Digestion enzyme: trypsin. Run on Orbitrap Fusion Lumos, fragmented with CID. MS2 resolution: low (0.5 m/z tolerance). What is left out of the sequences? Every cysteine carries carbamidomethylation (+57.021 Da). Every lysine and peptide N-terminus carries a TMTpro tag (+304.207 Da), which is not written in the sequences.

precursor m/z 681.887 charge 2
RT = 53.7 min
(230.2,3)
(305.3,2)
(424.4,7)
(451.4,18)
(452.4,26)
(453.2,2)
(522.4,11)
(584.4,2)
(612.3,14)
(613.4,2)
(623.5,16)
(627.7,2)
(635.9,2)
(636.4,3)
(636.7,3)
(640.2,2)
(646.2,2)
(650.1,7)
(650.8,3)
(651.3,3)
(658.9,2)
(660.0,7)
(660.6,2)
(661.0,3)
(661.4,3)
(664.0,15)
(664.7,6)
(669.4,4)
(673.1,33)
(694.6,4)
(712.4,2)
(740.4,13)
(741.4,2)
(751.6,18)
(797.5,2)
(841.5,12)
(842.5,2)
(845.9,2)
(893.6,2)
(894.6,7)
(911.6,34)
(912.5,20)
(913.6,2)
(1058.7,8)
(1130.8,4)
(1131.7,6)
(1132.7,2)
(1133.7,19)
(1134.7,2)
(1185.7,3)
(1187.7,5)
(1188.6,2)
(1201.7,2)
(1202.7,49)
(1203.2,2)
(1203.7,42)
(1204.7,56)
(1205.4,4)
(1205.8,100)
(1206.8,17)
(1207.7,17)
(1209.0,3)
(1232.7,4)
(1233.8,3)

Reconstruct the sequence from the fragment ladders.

In neutral form, the 2+ precursor at m/z 681.887 has a mass of 1361.759 Da.

y ladder, starting at 19.018 for water plus a proton, read from the C-terminus:
y1 451.4: +432.4 = K(+304.21)
y2 522.4: +71.0 = A
y3 623.5: +101.1 = T
y4 694.6: +71.1 = A
y5 751.6: +57.0 = G
y6 911.6: +160.0 = C(+57.02)
Delta mass, final y ion to intact peptide (MH+): 451.2 = F with the terminal +304.21

The b ions, taken from the N-terminus, build up from a proton (1.007):
b1 452.4: +451.4 = F with the terminal +304.21
b2 612.3: +159.9 = C(+57.02)
b3 669.4: +57.1 = G
b4 740.4: +71.0 = A
b5 841.5: +101.1 = T
b6 912.5: +71.0 = A
From the final b ion to the full peptide (MH+, water subtracted): 432.3 = K(+304.21)

With a calculated mass of 1361.762 Da, FCGATAK is the matched peptide.

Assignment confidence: near certain
Labelled peaks:
424.4: a1
451.4: y1
452.4: b1
453.2: b1 13C
522.4: y2
612.3: b2
613.4: b2 13C
623.5: y3
651.3: b3-H2O
669.4: b3
673.1: parent-H2O 2+
694.6: y4
740.4: b4
741.4: b4 13C
751.6: y5
841.5: b5
842.5: b5 13C
893.6: y6-H2O
911.6: y6
912.5: b6
913.6: b6 13C